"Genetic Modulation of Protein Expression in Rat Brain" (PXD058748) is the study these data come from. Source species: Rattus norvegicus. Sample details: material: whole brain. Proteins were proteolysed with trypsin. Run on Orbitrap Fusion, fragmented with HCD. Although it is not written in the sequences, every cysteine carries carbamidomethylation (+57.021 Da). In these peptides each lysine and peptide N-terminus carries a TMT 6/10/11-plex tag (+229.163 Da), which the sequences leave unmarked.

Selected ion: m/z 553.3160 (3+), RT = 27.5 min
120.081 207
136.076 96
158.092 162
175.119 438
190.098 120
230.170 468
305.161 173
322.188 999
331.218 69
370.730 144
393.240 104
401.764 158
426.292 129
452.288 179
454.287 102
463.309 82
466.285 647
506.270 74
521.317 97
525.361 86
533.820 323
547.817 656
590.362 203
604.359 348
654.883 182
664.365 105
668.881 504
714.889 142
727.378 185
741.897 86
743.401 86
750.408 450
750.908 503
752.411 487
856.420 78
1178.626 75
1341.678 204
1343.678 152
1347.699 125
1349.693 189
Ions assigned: 120.08 is Imm-F; 136.08 is Imm-Y; 158.09 is y1-NH3; 175.12 is y1; 230.17 is intact tag; 305.16 is y2-NH3; 322.19 is y2; 331.22 is b1; 401.76 is b3++; 466.29 is b4++; 547.82 is b5++; 604.36 is b6++; 664.37 is y8++; 668.88 is b7++; 727.38 is y5; 856.42 is y6
Shortlist:
#1 TNKEYLEFR	0.99
Molecular formula: C70[13C]8H122N16[15N]2O21
Theoretical neutral mass: 1656.9241 Da
Mass error: +1.2 ppm
Protein match: Nipsnap homolog 1 (Nipsnap1, A0A8I6ALY8)
Order taken from the database: N2-K3